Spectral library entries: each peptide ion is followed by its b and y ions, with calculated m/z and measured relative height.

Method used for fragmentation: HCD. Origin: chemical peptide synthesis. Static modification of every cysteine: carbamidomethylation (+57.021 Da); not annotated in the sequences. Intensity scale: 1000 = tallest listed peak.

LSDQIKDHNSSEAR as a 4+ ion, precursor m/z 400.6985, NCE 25
[
175.119/57 y1+
201.123/23 b2+
246.156/68 y2+
375.199/64 y3+
400.711/190 b7++
428.881/25 y11+++
444.209/21 b4+
458.199/25 y8++
462.231/318 y4+
467.224/161 y12+++
496.234/1000 y13+++
549.263/92 y5+
578.789/89 y10++
642.818/34 y11++
663.306/35 y6+
]

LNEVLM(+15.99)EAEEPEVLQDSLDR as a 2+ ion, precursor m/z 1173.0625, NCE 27
[
175.119/79 y1+
228.134/78 b2+
290.146/39 y2+
357.177/196 b3+
403.230/25 y3+
456.245/197 b4+
490.262/134 y4+
569.329/78 b5+
605.289/130 y5+
716.365/93 b6+
733.348/177 y6+
845.407/118 b7+
846.432/323 y7+
888.901/14 y15++
916.444/120 b8+
945.500/94 y8+
1045.487/131 b9+
1059.499/14 y18++
1074.543/25 y9+
1116.521/8 y19++
1171.595/1000 y10+
1174.530/220 b10+
1300.638/328 y11+
1400.625/12 b12+
1429.681/274 y12+
1499.693/36 b13+
1500.718/270 y13+
1612.777/33 b14+
1629.760/163 y14+
1740.836/15 b15+
1776.796/106 y15+
1889.880/83 y16+
1988.948/13 y17+
]

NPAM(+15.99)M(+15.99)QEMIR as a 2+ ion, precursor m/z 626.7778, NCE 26
[
175.119/167 y1+
212.103/218 b2+
283.140/103 b3+
419.243/70 y3+
430.175/69 b4+
485.711/106 y7++
521.230/97 y8++
569.756/1000 y9++
676.345/83 y5+
823.380/173 y6+
970.415/337 y7+
1041.453/208 y8+
]

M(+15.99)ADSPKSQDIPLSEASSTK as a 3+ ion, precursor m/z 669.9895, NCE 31
[
147.113/62 y1+
248.160/21 y2+
335.193/16 y3+
421.139/128 b4+
422.225/62 y4+
460.240/725 y9++
488.706/317 b9++
493.262/84 y5+
545.248/46 b10++
593.774/35 b11++
622.304/96 y6+
638.325/17 y12++
646.286/39 b6+
709.336/418 y7+
794.415/190 y15++
822.420/208 y8+
861.377/30 b8+
919.473/1000 y9+
976.404/418 b9+
1032.557/36 y10+
1089.488/164 b10+
1147.584/27 y11+
]

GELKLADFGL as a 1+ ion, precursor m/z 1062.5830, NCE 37
[
132.102/29 y1+
187.071/905 b2+
189.123/31 y2+
300.155/931 b3+
336.192/80 y3+
428.250/349 b4+
541.334/1000 b5+
612.372/253 b6+
727.398/115 b7+
763.435/85 y7+
874.467/23 b8+
]

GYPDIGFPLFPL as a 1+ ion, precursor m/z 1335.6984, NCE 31
[
229.155/1000 y2+
318.145/58 b3+
376.223/655 y3+
433.172/61 b4+
546.256/101 b5+
586.360/471 y5+
603.277/103 b6+
733.428/65 y6+
750.346/269 b7+
960.483/109 b9+
1107.551/100 b10+
]

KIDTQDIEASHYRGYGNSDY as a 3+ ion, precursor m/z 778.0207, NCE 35
[
182.081/1000 y1+
242.186/144 b2+
297.108/286 y2+
351.177/46 b6++
357.213/222 b3+
586.320/52 b5+
616.260/106 y10++
695.295/60 y12++
701.336/370 b12++
701.346/370 b6+
814.430/135 b7+
931.390/198 y8+
943.473/109 b8+
974.961/110 b17++
1014.510/41 b9+
1045.938/61 y18++
1075.990/83 b19++
1094.454/285 y9+
1101.542/55 b10+
1231.513/131 y10+
1318.545/141 y11+
1518.624/56 y13+
]

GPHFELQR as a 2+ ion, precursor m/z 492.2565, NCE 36
[
155.081/73 b2+
175.119/267 y1+
292.140/204 b3+
303.178/54 y2+
341.171/2 b6++
415.219/354 y6++
416.262/236 y3+
439.209/24 b4+
463.746/36 y7++
545.304/394 y4+
568.251/27 b5+
681.336/16 b6+
692.373/1000 y5+
809.394/2 b7+
829.432/363 y6+
]

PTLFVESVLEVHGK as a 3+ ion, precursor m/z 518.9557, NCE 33
[
147.113/133 y1+
199.108/163 b2+
204.134/136 y2+
312.192/128 b3+
341.193/406 y3+
341.698/335 y6++
440.262/333 y4+
459.260/326 b4+
499.269/38 y9++
558.329/236 b5+
569.304/647 y5+
622.338/87 y11++
682.388/1000 y6+
687.371/181 b6+
729.404/50 y13++
774.403/167 b7+
781.457/183 y7+
868.489/281 y8+
873.472/90 b8+
997.531/169 y9+
1096.600/71 y10+
]

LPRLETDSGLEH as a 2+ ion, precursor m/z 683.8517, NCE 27
[
156.077/1000 y1+
285.119/250 y2+
367.245/23 b3+
398.203/23 y3+
455.225/45 y4+
485.254/16 b9++
541.796/16 b10++
542.257/268 y5+
578.783/60 y10++
606.317/40 b11++
609.372/50 b5+
627.310/57 y11++
710.420/13 b6+
758.332/34 y7+
825.446/339 b7+
912.479/34 b8+
969.500/114 b9+
1000.458/16 y9+
1082.584/272 b10+
1211.627/838 b11+
]